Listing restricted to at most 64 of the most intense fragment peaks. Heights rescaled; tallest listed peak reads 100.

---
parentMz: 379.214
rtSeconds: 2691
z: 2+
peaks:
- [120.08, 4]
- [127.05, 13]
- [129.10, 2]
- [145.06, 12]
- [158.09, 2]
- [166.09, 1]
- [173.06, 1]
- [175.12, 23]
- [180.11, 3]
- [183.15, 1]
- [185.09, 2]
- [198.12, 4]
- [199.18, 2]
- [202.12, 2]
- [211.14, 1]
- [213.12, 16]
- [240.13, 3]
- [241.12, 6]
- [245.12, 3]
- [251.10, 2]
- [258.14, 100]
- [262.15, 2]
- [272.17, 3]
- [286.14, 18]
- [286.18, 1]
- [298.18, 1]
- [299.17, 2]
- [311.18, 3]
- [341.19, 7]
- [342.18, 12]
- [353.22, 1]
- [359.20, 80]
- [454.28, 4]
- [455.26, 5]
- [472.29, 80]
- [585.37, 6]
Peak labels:
175.12: y1+
272.17: y2+
359.20: y3+
472.29: y4+
286.14: b3+
158.09: y1-NH3+
341.19: y3-H2O+
342.18: y3-NH3+
454.28: y4-H2O+
455.26: y4-NH3+
258.14: a3+
145.06: int(GD-CO)
173.06: int(GD)
185.09: int(SP)
Potential peptides: {"LGDLSPR": 0.30, "DIGLSPR": 0.25, "other": 0.45}
Different peptides fit this precursor.

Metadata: Species of origin: Homo sapiens. Sample conditions: material: L-PRF conditioned medium; extract: conditioned medium, 3 kDa ultrafiltration. Digestion enzyme: trypsin. Instrument: LTQ Orbitrap Elite (fragmentation by HCD).